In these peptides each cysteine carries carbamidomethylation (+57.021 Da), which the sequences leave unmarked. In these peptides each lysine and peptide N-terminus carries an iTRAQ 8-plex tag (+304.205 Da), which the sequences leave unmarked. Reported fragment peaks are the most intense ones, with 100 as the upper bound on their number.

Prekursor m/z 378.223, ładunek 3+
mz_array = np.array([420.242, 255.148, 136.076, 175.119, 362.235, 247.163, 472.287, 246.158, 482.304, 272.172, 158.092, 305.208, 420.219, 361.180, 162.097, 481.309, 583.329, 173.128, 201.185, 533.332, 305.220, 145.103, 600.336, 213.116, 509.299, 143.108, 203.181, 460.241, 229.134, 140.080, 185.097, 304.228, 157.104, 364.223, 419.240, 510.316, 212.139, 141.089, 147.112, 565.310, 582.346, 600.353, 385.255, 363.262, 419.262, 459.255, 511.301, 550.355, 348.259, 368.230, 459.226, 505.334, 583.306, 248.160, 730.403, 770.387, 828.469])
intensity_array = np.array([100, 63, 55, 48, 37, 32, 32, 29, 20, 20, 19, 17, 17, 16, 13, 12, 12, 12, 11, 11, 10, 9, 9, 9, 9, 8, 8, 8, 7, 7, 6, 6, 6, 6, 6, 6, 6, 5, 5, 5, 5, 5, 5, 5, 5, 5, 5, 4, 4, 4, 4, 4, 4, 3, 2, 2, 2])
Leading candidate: DIQSLPR
Probability: 99%
Mods: only the fixed ones
Formula: C42[13C]7H85N14[15N]O15
Calculated monoisotopic mass: 1131.6555 Da
Share of listed intensity explained: 42%
Cleavages seen: 6 of 6
Neutral mass: 1131.647 Da
Residues the ladder does not order: none
Fragment ions: 175.119 = y1 +R, 272.172 = y2 +P, 385.255 = y3 +L, 472.287 = y4 +S, 600.353 = y5 +Q, 420.242 = b1 +D, 533.332 = b2 +I, 158.092 = y1-NH3, 255.148 = y2-NH3, 368.230 = y3-NH3, 582.346 = y5-H2O, 583.329 = y5-NH3, 730.403 = b4-H2O, 505.334 = a2

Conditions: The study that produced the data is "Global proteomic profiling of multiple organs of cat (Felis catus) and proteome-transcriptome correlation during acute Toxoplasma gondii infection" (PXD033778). Sample from Felis catus. Experimental condition: time: 7 days post-infection. Protein digestion was performed with trypsin. MS instrument: TripleTOF 5600.